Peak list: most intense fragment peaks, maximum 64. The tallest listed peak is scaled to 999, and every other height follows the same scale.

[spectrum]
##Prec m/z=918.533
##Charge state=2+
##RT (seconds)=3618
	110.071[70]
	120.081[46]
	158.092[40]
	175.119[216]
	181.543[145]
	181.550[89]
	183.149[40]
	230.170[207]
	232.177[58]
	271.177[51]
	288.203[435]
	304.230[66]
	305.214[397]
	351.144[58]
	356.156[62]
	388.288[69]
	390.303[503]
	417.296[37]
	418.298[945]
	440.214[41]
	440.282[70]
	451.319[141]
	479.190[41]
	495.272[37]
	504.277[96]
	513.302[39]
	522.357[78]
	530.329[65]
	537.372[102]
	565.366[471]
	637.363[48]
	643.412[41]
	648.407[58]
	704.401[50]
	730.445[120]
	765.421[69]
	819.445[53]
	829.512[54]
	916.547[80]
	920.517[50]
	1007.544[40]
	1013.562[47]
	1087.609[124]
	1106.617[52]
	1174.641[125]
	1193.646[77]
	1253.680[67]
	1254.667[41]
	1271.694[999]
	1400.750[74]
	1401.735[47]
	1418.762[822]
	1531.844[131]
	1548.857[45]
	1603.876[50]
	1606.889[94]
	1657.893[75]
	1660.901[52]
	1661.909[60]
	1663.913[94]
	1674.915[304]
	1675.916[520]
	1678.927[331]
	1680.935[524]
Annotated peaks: 120.081 is F immonium, 158.092 is y1-NH3, 175.119 is y1, 271.177 is y2-NH3, 288.203 is y2, 305.214 is cleaved tag, 356.156 is internal PSGN, 390.303 is a1, 418.298 is b1, 513.302 is y4-NH3, 530.329 is y4, 537.372 is a2, 565.366 is b2, 643.412 is y5, 730.445 is y6, 829.512 is y7, 916.547 is y8, 920.517 is b6, 1007.544 is b7, 1013.562 is y9-NH3, 1087.609 is y10, 1106.617 is b8, 1174.641 is y11, 1193.646 is b9, 1253.680 is y12-H2O, 1254.667 is y12-NH3, 1271.694 is y12, 1400.750 is y13-H2O, 1401.735 is y13-NH3, 1418.762 is y13, 1531.844 is b12-NH3, 1548.857 is b12
Likeliest peptide: [TMTpro]-IFPSGNSVSILELR
Certainty: near certain, 99%
Modifications: a TMTpro tag on the N-terminus
Chemical formula: C77[13C]7H139N19[15N]2O24
Monoisotopic mass: 1835.0477 Da
Intensity explained: 63%
Bond coverage: 11 of 13
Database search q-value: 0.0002
Neutral mass: 1835.051 Da
Residues whose order the peaks leave open: G5-N6, L11-E12

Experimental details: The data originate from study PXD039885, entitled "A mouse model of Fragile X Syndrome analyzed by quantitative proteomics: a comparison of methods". The material is from Mus musculus. The sample: material: cerebellum; tmt mix: wild type and Fmr1 knockout. Protease used: trypsin. Instrument and fragmentation method: Orbitrap Eclipse, HCD.